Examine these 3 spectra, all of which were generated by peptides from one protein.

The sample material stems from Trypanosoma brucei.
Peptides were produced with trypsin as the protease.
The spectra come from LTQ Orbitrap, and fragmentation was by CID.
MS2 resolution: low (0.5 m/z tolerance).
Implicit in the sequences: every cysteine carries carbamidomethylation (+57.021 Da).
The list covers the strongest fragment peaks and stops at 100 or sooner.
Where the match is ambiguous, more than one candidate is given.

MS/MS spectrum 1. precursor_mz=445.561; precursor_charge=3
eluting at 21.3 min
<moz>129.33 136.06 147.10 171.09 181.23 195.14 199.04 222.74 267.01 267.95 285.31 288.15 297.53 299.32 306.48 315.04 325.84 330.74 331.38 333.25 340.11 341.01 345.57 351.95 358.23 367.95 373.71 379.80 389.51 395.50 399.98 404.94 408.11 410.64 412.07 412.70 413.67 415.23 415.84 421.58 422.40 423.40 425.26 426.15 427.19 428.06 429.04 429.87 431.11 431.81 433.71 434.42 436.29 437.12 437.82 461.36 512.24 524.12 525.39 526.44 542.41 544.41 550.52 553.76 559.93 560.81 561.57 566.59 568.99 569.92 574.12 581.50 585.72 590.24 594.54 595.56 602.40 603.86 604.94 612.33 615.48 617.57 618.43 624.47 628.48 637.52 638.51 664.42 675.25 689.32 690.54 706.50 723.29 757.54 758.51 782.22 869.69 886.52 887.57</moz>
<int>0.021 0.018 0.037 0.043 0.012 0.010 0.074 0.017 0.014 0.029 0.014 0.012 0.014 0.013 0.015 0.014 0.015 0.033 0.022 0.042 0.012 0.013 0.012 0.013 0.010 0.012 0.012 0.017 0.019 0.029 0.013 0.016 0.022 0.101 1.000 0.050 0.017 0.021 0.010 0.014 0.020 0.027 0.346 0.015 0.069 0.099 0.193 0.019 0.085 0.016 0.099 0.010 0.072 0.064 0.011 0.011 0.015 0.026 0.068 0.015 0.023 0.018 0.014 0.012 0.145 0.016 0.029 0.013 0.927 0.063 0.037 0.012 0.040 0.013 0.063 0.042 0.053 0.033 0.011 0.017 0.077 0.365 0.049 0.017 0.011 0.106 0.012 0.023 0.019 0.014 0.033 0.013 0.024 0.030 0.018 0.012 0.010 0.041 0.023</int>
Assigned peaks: 147.10: y1, 333.25: y3, 723.29: y6, 886.52: y7, 525.39: y8++, 568.99: y9++, 617.57: y10++, 412.07: y10+++, 199.04: b2, 559.93: y9-H2O++, 431.11: b4-H2O, 171.09: a2, 429.04: b7-H2O++ or b7-NH3++, 887.57: y7 isotope
Peptide: TPSYYYVKGEK (prob. 99%)

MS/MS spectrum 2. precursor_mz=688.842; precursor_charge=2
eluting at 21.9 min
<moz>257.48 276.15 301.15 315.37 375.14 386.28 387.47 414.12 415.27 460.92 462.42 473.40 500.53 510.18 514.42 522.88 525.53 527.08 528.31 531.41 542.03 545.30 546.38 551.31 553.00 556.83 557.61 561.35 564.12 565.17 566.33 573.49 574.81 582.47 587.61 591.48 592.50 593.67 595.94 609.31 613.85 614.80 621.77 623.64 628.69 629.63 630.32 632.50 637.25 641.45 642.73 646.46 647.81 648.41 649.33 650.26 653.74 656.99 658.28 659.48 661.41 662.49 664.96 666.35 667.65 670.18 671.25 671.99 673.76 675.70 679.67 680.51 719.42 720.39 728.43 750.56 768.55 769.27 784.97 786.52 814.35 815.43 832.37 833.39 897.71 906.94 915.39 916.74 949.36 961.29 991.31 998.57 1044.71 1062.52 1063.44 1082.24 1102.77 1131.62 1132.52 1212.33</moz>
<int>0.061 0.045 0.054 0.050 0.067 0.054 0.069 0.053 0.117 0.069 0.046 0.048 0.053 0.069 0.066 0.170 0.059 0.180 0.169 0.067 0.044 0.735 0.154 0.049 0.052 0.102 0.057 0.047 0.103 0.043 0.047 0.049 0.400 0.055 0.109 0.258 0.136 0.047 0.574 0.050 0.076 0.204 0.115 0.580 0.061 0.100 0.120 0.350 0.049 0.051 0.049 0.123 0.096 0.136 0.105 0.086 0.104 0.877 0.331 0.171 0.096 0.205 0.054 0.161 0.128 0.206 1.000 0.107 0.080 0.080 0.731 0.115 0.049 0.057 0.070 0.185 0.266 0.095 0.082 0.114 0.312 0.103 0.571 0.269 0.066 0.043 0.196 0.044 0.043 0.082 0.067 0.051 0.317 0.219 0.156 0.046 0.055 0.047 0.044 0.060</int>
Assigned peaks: 545.30: y5, 658.28: y6, 786.52: y7, 915.39: y8, 1062.52: y9, 595.94: y10++, 591.48: b5, 719.42: b6, 832.37: b7, 1044.71: b9, 1131.62: b10, 623.64: b11++, 814.35: b7-H2O, 522.88: b9++ or y9-H2O++, 679.67: p-H2O++, 546.38: y5 isotope, 833.39: b7 isotope, 1063.44: y9 isotope
Peptide: GEKM[Oxidation]EKLPDSNL (prob. 99%)

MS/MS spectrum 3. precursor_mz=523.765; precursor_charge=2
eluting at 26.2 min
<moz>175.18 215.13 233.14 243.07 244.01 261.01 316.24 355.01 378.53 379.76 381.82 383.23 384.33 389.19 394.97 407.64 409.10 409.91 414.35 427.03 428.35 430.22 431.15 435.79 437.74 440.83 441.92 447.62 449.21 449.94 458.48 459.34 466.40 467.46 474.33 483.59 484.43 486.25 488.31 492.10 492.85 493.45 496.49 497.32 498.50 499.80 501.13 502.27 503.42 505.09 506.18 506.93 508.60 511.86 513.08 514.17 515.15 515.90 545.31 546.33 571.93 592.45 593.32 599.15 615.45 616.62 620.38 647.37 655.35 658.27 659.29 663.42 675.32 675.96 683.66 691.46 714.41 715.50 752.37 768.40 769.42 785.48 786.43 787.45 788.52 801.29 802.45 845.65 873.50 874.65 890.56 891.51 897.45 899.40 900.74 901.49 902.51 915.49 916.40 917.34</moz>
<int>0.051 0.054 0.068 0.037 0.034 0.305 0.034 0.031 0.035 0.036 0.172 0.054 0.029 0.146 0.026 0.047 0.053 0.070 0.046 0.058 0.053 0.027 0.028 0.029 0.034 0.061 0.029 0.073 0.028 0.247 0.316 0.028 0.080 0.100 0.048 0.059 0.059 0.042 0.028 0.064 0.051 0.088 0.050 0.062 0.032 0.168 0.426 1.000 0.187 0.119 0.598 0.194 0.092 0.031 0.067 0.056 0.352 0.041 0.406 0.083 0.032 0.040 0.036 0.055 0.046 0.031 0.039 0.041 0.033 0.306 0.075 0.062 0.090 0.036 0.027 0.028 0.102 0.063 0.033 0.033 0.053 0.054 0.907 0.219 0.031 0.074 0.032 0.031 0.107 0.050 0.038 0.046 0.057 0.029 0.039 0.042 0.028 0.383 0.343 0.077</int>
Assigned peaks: 545.31: y5, 658.27: y6, 786.43: y7, 915.49: y8, 261.01: b2, 389.19: b3, 502.27: b4, 714.41: b6, 801.29: b7, 430.22: y4-H2O, 768.40: y7-H2O, 243.07: b2-H2O, 233.14: a2, 458.48: y8++ or b8++, 515.15: p-H2O++, 503.42: b4 isotope, 546.33: y5 isotope, 659.29: y6 isotope, 787.45: y7 isotope, 802.45: b7 isotope
Peptide: MEKLPDSNL (prob. 98%)

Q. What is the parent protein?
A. Trypanothione reductase (Tb10.406.0520, Q389T8).

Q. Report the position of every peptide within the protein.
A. TPSYYYVKGEK (473-483), GEKMEKLPDSNL (481-492), MEKLPDSNL (484-492).

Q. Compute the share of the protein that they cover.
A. 4% of the sequence (20 out of 492 residues).